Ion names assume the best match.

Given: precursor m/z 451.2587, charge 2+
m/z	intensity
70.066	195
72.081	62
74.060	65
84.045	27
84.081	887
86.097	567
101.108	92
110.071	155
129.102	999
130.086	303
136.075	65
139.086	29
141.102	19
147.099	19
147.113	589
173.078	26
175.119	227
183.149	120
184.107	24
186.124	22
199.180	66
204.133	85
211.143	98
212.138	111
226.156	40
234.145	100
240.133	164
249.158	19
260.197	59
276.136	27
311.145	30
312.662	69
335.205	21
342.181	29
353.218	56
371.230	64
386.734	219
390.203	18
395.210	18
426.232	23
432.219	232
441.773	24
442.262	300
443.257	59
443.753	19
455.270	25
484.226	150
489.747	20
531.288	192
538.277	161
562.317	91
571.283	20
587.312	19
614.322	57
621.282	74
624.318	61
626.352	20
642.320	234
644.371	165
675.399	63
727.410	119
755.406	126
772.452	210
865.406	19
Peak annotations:
ion	m/z
V immonium	72.081
E-H2O immonium	84.045
K-NH3 immonium	84.081
L/I immonium	86.097
K immonium	101.108
y(1)	175.119
b(2)-H2O	240.133
b(3)-H2O	353.218
b(3)	371.230
y(7)++	386.734
y(4)	432.219
y(5)	531.288
y(6)	644.371
Candidate sequences:
1) EKLVGAER, strong, 85%
2) KELENLR, very weak, 10%
PTMs: none; Chemical formula: C38H68N12O13; Intensity explained: 36%; Order not fixed by the main ion series: G5-E7

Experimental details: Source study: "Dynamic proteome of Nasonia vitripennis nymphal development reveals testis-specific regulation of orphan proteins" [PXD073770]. Species sampled: Nasonia vitripennis. The protein sample was treated with trypsin for digestion. Spectra from Q Exactive HF.